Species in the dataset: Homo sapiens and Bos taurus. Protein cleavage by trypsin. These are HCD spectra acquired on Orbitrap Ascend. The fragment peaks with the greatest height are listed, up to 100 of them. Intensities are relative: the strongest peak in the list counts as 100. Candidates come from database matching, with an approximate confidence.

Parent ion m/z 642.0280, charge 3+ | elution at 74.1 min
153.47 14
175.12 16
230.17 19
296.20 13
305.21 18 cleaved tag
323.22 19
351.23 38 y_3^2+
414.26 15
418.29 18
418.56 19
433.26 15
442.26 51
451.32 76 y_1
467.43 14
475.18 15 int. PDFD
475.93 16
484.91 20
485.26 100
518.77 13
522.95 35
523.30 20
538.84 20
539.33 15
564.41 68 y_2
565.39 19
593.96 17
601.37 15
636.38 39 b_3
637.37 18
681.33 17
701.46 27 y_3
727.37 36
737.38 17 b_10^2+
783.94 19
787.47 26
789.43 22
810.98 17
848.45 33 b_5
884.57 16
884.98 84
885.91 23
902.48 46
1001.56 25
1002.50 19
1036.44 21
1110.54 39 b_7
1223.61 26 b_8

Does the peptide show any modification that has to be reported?
Yes (a TMTpro tag on the N-terminus and a TMTpro tag on K11).

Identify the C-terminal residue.
It is lysine (K).

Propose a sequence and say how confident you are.
[TMTpro]-ISMPDFDLHLK[TMTpro]
Probability: 0.99